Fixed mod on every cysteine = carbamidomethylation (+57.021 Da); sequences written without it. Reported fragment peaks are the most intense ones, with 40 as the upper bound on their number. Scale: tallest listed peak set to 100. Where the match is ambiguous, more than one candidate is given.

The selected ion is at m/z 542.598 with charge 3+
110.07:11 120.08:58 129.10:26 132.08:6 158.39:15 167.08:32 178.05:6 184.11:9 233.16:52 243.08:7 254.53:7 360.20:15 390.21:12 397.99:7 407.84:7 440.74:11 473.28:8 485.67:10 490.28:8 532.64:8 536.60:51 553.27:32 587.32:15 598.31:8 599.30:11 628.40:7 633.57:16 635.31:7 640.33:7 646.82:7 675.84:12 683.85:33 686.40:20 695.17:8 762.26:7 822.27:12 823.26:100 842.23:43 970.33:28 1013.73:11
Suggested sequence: QMGNSEVGHVNLGAGR
Probability correct: 0.99
Runners-up: none in contention
Modified residues: none; Molecular formula: C65H108N24O23S; Monoisotopic mass: 1624.7740 Da; Matched intensity: 26%; Bond coverage: 8 of 15; Protein match: 2,3-bisphosphoglycerate-independent phosphoglycerate mutase (gpmI, Q8XDE9); Organism: Escherichia coli; Observed mass: 1624.772 Da; Residues the ladder does not order: Q1-M2, G3-N4, S5-E6, G8-H9, G13-R16
Marked peaks: 110.07 is immonium H | 243.08 is b2-17 | 360.20 is y4 | 440.74 is y9(2+) | 473.28 is y5 | 490.28 is y10(2+) | 536.60 is precursor-18(3+) | 587.32 is y6 | 598.31 is y12(2+) | 646.82 is y13-17(2+) | 683.85 is y14(2+) | 686.40 is y7

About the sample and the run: In terms of species, the sample is from Escherichia coli. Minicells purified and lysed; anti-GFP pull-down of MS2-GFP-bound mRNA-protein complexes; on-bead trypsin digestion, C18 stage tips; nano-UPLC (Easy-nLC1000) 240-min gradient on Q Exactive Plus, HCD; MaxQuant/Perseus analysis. Experimental condition: strain: chi1488 (minicell-producing); material: minicells (cell poles); extract: anti-GFP pull-down of MS2-GFP-bound RNA, on-bead tryptic digest. The digestion used trypsin. The instrument was Q Exactive Plus. These are deconvoluted peaks, so an ion of higher charge, the precursor included, can appear at its 1+ m/z.